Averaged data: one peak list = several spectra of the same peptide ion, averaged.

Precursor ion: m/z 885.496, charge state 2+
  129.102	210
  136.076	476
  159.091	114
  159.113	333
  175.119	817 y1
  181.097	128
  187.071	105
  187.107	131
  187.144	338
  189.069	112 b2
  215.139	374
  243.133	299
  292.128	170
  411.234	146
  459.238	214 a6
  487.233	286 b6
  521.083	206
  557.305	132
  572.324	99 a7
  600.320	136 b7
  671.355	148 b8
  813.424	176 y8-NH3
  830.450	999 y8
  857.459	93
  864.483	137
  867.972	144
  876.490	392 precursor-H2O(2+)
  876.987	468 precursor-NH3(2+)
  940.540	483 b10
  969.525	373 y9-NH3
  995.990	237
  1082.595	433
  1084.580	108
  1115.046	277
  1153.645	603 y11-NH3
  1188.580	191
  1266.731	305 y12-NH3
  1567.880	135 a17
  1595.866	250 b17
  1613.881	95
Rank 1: GMAGGLIAIRPPVGSAFR
Confidence in the match: 0.90
Alternatives: none
Calculated monoisotopic mass: 1768.9770 Da
Explained intensity: 55%
Backbone bonds with an ion: 6 of 17
Order taken from the database: G1-M2, A3-L6, I9-R10, P11-F17

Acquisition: The sample under study is from Escherichia coli. Acquired with HCD fragmentation.